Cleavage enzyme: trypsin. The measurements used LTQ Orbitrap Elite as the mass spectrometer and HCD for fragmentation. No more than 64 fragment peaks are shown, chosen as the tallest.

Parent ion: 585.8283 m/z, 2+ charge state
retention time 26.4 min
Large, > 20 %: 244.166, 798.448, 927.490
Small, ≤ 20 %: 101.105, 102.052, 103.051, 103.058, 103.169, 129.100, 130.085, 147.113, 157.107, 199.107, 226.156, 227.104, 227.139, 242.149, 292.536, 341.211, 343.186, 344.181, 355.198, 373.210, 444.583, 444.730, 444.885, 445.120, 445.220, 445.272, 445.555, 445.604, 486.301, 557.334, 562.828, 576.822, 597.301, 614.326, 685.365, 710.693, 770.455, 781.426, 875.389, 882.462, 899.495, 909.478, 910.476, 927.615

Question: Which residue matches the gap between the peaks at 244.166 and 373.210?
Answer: The gap amounts to 129.044; the matching residue is glutamate (E) at residue mass 129.043.

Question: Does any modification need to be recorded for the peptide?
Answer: No, nothing to report.

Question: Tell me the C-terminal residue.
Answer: Lysine, symbol K.

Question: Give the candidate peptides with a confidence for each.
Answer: RTLGADALEPK
Conf.: 0.99
Runners-up: n/a

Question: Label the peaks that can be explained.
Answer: 244.166 y2; 927.490 b9; 798.448 b8; 899.495 a9; 614.326 b6; 685.365 b7; 355.198 y3-H2O; 226.156 y2-H2O; 129.100 y1-H2O; 147.113 y1; 576.822 precursor-H2O^2+; 770.455 a8; 102.052 imm(E); 557.334 y5; 227.104 internal EP; 373.210 y3; 909.478 b9-H2O; 343.186 b7^2+; 242.149 internal LGA; 227.139 y2-NH3; 781.426 b8-NH3; 130.085 y1-NH3; 597.301 b6-NH3; 101.105 imm(K); 199.107 internal EP-CO

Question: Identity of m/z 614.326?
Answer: m/z 614.326, ion b6, the first 6 residues (RTLGAD), charge 1+.

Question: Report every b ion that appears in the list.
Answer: b6, b7, b8 and b9.

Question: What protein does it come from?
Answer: Energy-dependent translational throttle protein EttA (ettA, P0A9W4), residues 536 to 546.

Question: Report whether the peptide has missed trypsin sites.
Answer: 1 in total, after R1.